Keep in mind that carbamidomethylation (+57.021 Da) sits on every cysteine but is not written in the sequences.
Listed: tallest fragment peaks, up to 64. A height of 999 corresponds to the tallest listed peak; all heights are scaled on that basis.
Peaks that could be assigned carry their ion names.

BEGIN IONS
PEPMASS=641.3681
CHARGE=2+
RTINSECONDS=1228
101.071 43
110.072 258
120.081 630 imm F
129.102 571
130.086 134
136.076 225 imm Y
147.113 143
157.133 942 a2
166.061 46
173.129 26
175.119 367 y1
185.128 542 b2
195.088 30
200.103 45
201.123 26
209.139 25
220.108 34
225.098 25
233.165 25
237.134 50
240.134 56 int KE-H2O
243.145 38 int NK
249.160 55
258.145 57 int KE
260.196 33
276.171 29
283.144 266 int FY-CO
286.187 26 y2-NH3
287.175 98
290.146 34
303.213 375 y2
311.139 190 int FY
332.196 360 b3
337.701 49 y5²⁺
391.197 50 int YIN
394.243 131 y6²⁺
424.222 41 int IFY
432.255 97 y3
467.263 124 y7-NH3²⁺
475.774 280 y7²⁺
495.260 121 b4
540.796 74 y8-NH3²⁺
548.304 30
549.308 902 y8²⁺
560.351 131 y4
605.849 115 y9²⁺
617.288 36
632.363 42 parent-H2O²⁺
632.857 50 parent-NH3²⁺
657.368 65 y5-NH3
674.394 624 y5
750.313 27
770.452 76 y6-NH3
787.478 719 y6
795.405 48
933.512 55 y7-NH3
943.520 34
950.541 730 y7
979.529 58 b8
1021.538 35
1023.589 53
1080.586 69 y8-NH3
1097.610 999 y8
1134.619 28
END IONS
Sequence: AIFYINKEKR, 0.99
PTMs: none
Monoisotopic mass: 1280.7241 Da
Backbone bonds with an ion: 9 of 9
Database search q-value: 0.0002
Precursor neutral mass: 1280.722 Da

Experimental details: enzyme=trypsin. Spectra were acquired on Q Exactive HF-X.